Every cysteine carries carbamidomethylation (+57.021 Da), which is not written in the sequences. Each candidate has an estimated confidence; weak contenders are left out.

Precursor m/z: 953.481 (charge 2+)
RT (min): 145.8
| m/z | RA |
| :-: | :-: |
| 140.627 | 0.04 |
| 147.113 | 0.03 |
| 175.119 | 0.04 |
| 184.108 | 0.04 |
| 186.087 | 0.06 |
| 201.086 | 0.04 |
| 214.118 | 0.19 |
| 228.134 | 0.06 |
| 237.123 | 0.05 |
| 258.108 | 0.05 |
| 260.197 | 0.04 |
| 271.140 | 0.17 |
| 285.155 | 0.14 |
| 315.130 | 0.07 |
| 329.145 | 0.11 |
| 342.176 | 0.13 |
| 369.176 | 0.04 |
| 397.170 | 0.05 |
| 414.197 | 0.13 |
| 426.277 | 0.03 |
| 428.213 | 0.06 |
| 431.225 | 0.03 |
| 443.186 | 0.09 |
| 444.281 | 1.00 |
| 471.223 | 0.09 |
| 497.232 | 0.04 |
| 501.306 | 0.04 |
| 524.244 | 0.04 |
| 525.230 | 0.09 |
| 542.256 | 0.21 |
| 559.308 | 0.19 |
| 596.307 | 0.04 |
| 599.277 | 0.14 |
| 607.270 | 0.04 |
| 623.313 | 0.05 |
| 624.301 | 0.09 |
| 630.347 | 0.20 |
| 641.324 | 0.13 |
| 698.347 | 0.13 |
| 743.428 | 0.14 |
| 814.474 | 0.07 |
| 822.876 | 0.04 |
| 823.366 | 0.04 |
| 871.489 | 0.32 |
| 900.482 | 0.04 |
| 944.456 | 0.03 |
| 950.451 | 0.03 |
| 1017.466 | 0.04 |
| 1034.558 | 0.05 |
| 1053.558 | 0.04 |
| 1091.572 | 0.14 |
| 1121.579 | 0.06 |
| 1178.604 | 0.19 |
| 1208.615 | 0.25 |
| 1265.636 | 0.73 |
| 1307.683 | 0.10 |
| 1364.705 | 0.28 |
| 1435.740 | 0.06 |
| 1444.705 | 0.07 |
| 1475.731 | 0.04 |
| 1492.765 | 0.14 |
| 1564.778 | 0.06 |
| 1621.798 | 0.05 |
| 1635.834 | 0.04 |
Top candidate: unknown

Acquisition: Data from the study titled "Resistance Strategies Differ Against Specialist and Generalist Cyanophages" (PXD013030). Sample conditions: organism: Synechococcus; treatment: cyanophage infection. The digestion used trypsin. Measured on Q Exactive (HCD).